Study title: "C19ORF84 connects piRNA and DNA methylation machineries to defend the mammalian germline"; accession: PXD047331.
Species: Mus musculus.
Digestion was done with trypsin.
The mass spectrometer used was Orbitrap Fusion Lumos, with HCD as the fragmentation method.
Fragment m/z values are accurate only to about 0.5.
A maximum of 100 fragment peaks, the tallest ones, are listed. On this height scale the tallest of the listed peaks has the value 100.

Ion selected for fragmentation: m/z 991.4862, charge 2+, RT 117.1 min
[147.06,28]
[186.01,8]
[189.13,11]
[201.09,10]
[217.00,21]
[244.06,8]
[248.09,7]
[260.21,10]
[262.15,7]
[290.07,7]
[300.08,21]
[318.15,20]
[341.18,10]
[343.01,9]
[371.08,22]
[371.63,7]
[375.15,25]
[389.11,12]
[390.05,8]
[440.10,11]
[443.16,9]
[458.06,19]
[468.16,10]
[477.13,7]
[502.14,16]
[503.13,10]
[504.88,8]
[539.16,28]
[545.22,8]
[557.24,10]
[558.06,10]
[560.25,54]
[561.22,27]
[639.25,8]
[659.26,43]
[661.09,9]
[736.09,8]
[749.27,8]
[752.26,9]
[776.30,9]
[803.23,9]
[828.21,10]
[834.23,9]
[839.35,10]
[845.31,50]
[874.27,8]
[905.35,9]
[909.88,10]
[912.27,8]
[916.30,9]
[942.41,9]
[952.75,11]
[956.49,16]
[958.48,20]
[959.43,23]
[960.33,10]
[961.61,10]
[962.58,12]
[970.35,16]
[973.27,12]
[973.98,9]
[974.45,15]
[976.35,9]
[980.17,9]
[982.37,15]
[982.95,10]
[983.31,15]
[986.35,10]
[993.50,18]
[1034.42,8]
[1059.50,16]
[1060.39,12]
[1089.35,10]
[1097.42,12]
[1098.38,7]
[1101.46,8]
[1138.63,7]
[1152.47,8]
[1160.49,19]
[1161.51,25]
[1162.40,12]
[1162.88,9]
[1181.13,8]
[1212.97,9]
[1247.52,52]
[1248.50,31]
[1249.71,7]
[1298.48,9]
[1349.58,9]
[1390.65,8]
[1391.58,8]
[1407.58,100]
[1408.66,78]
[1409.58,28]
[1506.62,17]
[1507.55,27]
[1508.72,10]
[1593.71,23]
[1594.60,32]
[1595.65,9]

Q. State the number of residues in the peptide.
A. 18 residues.

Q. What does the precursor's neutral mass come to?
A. In daltons, 1980.958, from (m/z − 1.00728) × 2.

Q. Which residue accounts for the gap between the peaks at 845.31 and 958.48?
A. Observed 113.17, residue mass 113.08, matched to leucine or isoleucine (L/I).

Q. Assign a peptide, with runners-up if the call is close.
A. SETASVC[Carbamidomethyl]STTLWVGQLDK
Confidence: 0.90

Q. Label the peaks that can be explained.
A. 147.06 [y1] | 217.00 [b2] | 244.06 [y2-H2O] | 262.15 [y2] | 290.07 [a3] | 300.08 [b3-H2O] | 318.15 [b3] | 371.08 [b4-H2O] | 375.15 [y3] | 389.11 [b4] | 458.06 [b5-H2O] | 557.24 [b6-H2O] | 560.25 [y5] | 561.22 [y5 iso1] | 659.26 [y6] | 845.31 [y7] | 874.27 [y16-H2O(2+)] | 905.35 [b9-H2O] | 958.48 [y8] | 982.37 [precursor-H2O(2+)] | 1059.50 [y9] | 1060.39 [y9 iso1] | 1160.49 [y10] | 1247.52 [y11] | 1248.50 [y11 iso1] | 1390.65 [y12-NH3] | 1391.58 [y12-NH3 iso1] | 1407.58 [y12] | 1408.66 [y12 iso1] | 1506.62 [y13] | 1593.71 [y14]

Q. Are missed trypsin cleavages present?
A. There are none.